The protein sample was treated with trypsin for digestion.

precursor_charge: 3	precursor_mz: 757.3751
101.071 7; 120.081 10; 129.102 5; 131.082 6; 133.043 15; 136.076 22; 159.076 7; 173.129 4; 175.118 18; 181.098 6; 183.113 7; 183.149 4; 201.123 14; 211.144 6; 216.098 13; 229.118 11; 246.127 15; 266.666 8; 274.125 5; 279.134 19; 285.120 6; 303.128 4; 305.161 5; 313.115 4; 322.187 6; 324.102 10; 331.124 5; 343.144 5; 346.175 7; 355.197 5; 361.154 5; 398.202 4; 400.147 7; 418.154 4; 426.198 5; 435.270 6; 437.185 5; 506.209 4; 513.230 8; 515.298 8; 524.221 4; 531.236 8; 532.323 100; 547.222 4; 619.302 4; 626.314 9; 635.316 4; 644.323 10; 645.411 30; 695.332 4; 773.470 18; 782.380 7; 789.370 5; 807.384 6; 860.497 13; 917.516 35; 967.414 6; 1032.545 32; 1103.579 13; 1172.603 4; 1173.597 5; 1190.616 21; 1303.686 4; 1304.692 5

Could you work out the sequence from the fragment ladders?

Precursor m/z 757.3751, charge 3+, neutral mass 2269.103 Da.

The y series goes from the C-terminus, and its starting value is water plus a proton (19.018):
y1 175.118: +156.100 = R
y2 322.187: +147.069 = F
y3 435.270: +113.083 = L/I
y4 532.323: +97.053 = P
y5 645.411: +113.088 = L/I
y6 773.470: +128.059 = Q
y7 860.497: +87.027 = S
y8 917.516: +57.019 = G
y9 1032.545: +115.029 = D
y10 1103.579: +71.034 = A
y11 1190.616: +87.037 = S
y12 1303.686: +113.070 = L/I
The last y ion falls 966.42 short of MH+, which corresponds to a gap (residues unknown)

b series from the N-terminal end, starting value H+ (1.007):
b2 229.118: +228.111 = a gap that could be D + L/I, or E + V, or M + P
b ion 531.236: +302.118 = a gap (residues unknown)
b ion 644.323: +113.087 = L/I
b ion 807.384: +163.061 = Y
b ion 967.414: +160.030 = C(+57.02)

Combined: [228.111][302.118]LYC[Carbamidomethyl]LSADGSQLPLFR. These steps give only the mass of each gap. L stands for leucine or isoleucine, which have the same mass.

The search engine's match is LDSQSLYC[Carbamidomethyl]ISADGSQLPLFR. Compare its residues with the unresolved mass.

228.111 = LD (calculated 228.111)
302.118 = SQS (calculated 302.123)
Calculated mass 2269.105 Da; observed 2269.103 Da.

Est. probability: 0.99
Peak assignments: 101.071 imm Q, 120.081 imm F, 131.082 SA-CO internal, 133.043 imm C(cam), 136.076 imm Y, 159.076 SA internal, 175.118 y1, 183.149 LP-CO internal, 201.123 a2, 211.144 LP internal, 216.098 SQ internal, 229.118 b2, 266.666 y4++, 285.120 SQS-H2O internal, 303.128 SQS internal, 305.161 y2-NH3, 313.115 DSQ-H2O internal, 322.187 y2, 324.102 YC[Carbamidomethyl] internal, 331.124 DSQ internal, 343.144 C[Carbamidomethyl]IS-H2O internal, 361.154 C[Carbamidomethyl]IS internal, 418.154 DSQS internal, 426.198 b4-H2O, 435.270 y3, 437.185 LYC[Carbamidomethyl] internal, 513.230 b5-H2O, 515.298 y4-NH3, 531.236 b5, 532.323 y4, 626.314 b6-H2O, 644.323 b6, 645.411 y5, 773.470 y6, 789.370 b7-H2O, 807.384 b7, 860.497 y7, 917.516 y8, 967.414 b8, 1032.545 y9, 1103.579 y10, 1172.603 y11-H2O, 1173.597 y11-NH3, 1190.616 y11, 1303.686 y12, 1304.692 y12 isotope